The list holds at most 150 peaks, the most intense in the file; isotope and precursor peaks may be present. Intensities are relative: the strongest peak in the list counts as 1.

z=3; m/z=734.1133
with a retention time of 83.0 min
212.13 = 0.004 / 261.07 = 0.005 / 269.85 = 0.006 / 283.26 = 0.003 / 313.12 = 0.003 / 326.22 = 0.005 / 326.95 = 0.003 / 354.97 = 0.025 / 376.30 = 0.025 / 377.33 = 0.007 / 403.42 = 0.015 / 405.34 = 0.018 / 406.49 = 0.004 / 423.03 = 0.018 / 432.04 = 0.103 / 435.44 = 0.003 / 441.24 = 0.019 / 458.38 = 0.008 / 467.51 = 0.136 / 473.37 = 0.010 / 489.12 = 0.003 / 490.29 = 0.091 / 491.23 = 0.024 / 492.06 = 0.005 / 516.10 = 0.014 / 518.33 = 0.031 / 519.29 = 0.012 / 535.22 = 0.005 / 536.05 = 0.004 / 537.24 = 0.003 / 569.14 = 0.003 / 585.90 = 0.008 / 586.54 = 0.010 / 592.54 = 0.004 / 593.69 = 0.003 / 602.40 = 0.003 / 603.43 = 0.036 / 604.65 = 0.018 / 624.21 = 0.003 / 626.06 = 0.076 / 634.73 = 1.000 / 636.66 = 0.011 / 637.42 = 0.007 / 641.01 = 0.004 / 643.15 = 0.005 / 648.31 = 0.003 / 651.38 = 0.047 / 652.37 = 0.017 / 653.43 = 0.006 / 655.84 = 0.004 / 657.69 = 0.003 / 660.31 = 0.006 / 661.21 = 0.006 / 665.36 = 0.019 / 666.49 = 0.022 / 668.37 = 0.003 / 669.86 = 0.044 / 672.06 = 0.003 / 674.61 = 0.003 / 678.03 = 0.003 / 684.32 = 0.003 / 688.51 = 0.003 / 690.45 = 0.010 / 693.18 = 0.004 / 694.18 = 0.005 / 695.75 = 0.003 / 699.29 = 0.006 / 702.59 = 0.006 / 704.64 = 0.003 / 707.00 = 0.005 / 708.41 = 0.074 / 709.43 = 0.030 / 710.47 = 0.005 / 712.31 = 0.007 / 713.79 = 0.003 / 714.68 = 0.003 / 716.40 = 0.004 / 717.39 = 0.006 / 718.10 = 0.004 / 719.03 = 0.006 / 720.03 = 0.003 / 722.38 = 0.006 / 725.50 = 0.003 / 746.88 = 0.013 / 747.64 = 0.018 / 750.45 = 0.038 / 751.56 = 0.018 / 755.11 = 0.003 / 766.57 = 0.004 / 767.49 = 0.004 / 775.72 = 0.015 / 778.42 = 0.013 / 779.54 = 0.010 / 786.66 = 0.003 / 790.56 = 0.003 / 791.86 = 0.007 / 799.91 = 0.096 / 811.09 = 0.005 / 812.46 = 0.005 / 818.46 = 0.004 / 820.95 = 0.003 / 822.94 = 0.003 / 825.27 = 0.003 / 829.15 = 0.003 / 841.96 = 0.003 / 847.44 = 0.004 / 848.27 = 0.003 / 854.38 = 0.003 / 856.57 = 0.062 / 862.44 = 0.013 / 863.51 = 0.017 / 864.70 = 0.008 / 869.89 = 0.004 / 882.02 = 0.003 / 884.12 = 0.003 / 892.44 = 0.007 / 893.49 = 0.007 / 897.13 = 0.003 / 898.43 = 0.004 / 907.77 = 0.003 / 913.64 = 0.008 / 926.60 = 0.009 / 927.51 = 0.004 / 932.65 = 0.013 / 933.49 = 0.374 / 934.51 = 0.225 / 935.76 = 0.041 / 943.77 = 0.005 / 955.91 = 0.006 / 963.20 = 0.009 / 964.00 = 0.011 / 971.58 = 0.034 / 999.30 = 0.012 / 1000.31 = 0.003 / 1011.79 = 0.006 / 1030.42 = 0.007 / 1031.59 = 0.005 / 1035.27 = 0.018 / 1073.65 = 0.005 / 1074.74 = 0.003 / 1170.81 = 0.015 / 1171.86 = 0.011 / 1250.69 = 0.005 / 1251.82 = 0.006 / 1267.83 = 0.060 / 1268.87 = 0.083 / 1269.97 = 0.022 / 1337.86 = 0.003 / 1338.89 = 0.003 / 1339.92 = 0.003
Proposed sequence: (+229.16)-GPGPLGPGAPPPLLFLNK(+229.16), 99%
Mods: a TMT 6/10/11-plex tag on the N-terminus and a TMT 6/10/11-plex tag on K18; Chemical formula: C100[13C]8H172N22[15N]2O24; Calculated mass: 2199.3185 Da; Intensity explained: 66%; Backbone bonds with an ion: 7 of 17; Taxon: Homo sapiens; Measured neutral mass: 2199.318 Da
Peak assignments:
y1: 376.30
y2: 490.29
y3: 603.43
y4: 750.45
y9: 1267.83
y9^2+: 634.73
b5: 651.38
b6: 708.41
b9: 933.49
b9^2+: 467.51
b15^2+: 799.91
b8^2+ or y5^2+: 432.04
y1 M+1: 377.33
y2 M+1: 491.23
b5 M+1: 652.37
b6 M+1: 709.43
y4 M+1: 751.56
b9 M+1: 934.51

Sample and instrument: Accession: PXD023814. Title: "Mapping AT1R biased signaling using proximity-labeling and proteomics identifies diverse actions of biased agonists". Source species: Homo sapiens. Recorded for this sample: material: cells (streptavidin-enriched proximity-labeled proteins); genotype: doxycycline-inducible AT1R-APEX overexpression; extract: biotin-streptavidin enrichment; method: TMT multiplexed labeling, Orbitrap. Proteins were proteolysed with trypsin. Fragmentation type: CID. Fragment m/z values are accurate only to about 0.5.